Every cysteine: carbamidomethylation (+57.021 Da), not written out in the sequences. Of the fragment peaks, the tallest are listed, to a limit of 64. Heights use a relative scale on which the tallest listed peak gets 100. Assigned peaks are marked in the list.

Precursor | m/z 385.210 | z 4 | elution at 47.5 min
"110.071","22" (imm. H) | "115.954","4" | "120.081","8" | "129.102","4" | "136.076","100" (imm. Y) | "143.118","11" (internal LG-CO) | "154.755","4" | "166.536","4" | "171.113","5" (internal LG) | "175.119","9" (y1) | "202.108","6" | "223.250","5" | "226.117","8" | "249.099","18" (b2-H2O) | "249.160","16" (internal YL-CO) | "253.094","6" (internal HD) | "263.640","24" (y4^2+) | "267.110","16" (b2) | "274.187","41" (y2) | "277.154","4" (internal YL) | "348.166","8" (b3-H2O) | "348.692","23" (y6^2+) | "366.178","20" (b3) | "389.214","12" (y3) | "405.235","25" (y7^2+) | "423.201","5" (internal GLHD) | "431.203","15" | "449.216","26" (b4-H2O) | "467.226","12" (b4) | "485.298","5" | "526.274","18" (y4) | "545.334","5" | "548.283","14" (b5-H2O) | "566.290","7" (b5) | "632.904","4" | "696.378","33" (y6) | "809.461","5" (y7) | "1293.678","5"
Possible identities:
* EHVTVYLGLHDVR (0.99)
Monoisotopic mass: 1536.8049 Da
Explained intensity: 86%
Cleavages seen: 10 of 12
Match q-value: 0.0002
Protein match: Isoform 2 of Mannan-binding lectin serine protease 1 (MASP1, P48740-2)
Residues the ladder does not order: E1-H2, G8-L9

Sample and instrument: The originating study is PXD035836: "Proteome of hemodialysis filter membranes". The analysed material came from Homo sapiens. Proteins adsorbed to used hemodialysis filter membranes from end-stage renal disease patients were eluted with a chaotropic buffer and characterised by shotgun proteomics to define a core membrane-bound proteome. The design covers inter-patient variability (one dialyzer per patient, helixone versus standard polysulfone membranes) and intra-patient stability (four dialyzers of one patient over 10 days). Cleaved with trypsin. Precursor fragmentation: HCD.